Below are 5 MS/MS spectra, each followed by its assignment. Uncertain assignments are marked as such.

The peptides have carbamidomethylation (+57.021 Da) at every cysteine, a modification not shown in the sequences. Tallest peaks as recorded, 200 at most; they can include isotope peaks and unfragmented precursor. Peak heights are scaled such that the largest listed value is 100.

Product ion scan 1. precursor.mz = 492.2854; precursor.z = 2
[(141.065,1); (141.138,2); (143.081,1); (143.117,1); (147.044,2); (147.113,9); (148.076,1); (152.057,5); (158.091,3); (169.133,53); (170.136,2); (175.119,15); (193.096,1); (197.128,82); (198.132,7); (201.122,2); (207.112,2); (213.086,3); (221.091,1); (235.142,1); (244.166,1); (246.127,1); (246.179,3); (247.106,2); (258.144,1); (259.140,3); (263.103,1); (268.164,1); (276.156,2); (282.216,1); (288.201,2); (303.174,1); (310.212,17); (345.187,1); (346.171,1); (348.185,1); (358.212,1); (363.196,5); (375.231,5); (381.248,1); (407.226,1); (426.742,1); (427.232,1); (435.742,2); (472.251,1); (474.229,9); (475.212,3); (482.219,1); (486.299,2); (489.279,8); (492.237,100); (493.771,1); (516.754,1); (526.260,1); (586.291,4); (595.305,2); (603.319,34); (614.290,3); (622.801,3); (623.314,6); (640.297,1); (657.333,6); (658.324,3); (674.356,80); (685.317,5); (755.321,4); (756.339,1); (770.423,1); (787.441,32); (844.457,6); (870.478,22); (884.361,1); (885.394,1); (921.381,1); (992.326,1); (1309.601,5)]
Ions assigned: 175.119 -> y(1)+ +R, 288.201 -> y(2)+ +I, 375.231 -> y(3)+ +S, 489.279 -> y(4)+ +N, 603.319 -> y(5)+ +N, 674.356 -> y(6)+ +A, 787.441 -> y(7)+ +L, 844.457 -> y(8)+ +G, 197.128 -> b(2)+ +(+26.02)-LG, 310.212 -> b(3)+ +L, 381.248 -> b(4)+ +A, 158.091 -> y(1)-NH3+, 358.212 -> y(3)-NH3+, 472.251 -> y(4)-NH3+, 586.291 -> y(5)-NH3+, 657.333 -> y(6)-NH3+, 770.423 -> y(7)-NH3+, 169.133 -> a(2)+, 282.216 -> a(3)+, 201.122 -> int SI, 170.136 -> a(2)+ isotope, 198.132 -> b(2)+ isotope
Peptide matches:
#1 (+26.02)-LGLANNSIR (prob. 55%)
#2 something else (prob. 45%)
Observed mass: 982.556 Da

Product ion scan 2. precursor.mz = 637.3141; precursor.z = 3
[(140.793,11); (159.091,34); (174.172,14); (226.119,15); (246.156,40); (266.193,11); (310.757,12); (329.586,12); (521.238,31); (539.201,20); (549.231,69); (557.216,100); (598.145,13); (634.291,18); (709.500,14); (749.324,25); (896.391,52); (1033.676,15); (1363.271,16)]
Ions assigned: 246.156 -> y(2)+ +AR, 634.291 -> y(5)+ +CLN(+0.98), 749.324 -> y(6)+ +D, 896.391 -> y(7)+ +F, 159.091 -> immonium W
Peptide matches:
#1 LYVQPQWVFDCLN(+0.98)AR (prob. 90%)
Elemental formula: C88H128N22O24S
Observed mass: 1908.920 Da

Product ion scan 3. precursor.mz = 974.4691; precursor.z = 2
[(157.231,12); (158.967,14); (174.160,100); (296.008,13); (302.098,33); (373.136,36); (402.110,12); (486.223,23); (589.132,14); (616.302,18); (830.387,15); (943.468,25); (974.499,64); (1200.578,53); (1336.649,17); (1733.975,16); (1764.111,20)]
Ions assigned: 616.302 -> y(6)+, 830.387 -> y(8)+ +DV, 943.468 -> y(9)+ +I, 1200.578 -> y(11)+ +EQ, 302.098 -> b(3)+ +DAD, 373.136 -> b(4)+ +A, 486.223 -> b(5)+ +L
Peptide matches:
#1 DADALYVEQIDVGESAPR (prob. 90%)
Elemental formula: C83H130N22O32
Observed mass: 1946.924 Da

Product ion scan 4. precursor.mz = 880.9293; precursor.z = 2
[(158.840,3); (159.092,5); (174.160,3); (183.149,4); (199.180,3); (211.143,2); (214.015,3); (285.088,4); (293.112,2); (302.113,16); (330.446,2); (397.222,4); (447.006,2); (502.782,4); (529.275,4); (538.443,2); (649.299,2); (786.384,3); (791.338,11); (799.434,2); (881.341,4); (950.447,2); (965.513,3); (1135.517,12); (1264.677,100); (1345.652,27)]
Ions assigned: 529.275 -> y(5)+, 1135.517 -> y(9)+, 1345.652 -> y(11)+ +PI, 302.113 -> b(2)+ +WD, 397.222 -> int PIW, 159.092 -> immonium W
Peptide matches:
#1 WDIPIWYQEPGEAR selected as M+1 (prob. 90%)
Elemental formula: C83H114N20O23
Observed mass: 1759.844 Da (M+1 peak)

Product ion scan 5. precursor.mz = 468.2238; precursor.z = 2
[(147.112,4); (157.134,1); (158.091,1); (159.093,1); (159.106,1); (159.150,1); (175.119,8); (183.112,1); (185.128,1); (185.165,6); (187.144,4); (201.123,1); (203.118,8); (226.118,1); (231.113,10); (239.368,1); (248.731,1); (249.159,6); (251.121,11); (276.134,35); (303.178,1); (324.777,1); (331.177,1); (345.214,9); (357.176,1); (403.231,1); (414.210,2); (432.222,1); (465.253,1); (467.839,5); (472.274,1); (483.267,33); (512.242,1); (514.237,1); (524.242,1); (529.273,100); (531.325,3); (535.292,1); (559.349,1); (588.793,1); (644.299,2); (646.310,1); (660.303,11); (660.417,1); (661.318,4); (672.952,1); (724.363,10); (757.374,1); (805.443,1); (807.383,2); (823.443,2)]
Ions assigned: 175.119 -> y(1)+ +R, 303.178 -> y(3)+ +AG, 432.222 -> y(4)+ +T(+27.99), 529.273 -> y(5)+ +P, 807.383 -> y(7)+ +FM, 276.134 -> b(3)+ +GAF, 158.091 -> y(1)-NH3+, 414.210 -> y(4)-H2O+, 512.242 -> y(5)-NH3+
Peptide matches:
#1 GAFMPT(+27.99)AGR (prob. 75%)
#2 something else (prob. 25%)
Observed mass: 934.433 Da

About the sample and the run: The sample was sourced from Caenorhabditis elegans. The peptides result from digestion with trypsin. Mass spectrometer used: Q Exactive. Multiply charged fragments may be listed at their singly charged m/z, since the data were charge-deconvoluted.